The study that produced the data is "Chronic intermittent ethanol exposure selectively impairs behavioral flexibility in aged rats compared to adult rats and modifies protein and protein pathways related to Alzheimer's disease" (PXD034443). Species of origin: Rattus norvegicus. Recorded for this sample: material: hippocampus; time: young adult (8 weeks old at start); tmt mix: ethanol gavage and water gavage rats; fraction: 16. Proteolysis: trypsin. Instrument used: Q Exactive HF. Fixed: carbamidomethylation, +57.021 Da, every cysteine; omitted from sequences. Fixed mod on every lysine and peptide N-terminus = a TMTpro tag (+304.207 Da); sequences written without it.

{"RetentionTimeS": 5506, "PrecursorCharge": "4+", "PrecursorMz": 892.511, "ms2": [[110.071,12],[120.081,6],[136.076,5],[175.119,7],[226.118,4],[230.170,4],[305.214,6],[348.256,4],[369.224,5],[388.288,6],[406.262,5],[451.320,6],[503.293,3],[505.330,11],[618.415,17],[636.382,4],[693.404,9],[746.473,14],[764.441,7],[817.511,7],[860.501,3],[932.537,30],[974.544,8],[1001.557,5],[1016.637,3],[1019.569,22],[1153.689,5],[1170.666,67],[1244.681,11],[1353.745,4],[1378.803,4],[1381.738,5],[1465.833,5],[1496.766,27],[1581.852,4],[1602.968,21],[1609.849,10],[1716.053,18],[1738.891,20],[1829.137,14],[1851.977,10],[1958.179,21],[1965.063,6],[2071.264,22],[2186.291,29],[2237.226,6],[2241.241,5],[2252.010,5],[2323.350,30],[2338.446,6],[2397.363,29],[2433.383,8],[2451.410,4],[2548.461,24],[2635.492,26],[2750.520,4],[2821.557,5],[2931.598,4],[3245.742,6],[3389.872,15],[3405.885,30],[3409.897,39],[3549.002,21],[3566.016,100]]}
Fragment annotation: {"y1 +R": 175.119, "y4 +SIQ": 503.293, "y7 +MLL": 860.501, "y8 +N": 974.544, "y10 +PV": 1170.666, "y11 +K": 1602.968, "y12 +L": 1716.053, "y13 +I": 1829.137, "y14 +E": 1958.179, "y15 +I": 2071.264, "y16 +D": 2186.291, "y17 +H": 2323.350, "y18 +Q": 2451.410, "y19 +P": 2548.461, "y20 +S": 2635.492, "y21 +D": 2750.520, "y22 +A": 2821.557, "b1 +T": 406.262, "b2 +V": 505.330, "b3 +L": 618.415, "b4 +Q": 746.473, "b5 +A": 817.511, "b6 +D": 932.537, "b7 +S": 1019.569, "b9 +PQ": 1244.681, "b10 +H": 1381.738, "b11 +D": 1496.766, "b12 +I": 1609.849, "b13 +E": 1738.891, "b14 +I": 1851.977, "b15 +L": 1965.063, "b16 +K": 2397.363, "y18-H2O": 2433.383, "y23-H2O": 2931.598, "b7-H2O": 1001.557, "a10": 1353.745, "a12": 1581.852, "int PQ": 226.118, "imm H": 110.071, "tag ion": 305.214}
Matches:
1) TVLQADSPQHDIEILKPVNMLLSIQR, 99%
Chemical formula: C146[13C]14H270N38[15N]4O46S; Explained intensity: 65%; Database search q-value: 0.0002; Source protein: Vacuolar protein sorting 13 homolog C (Vps13c, A0A8I5ZMR7); Protein positions: 1793-1818; Species: Rattus norvegicus; Neutral mass: 3566.015 Da; Stretches of unproven order: P17-V18, M20-L22, S23-Q25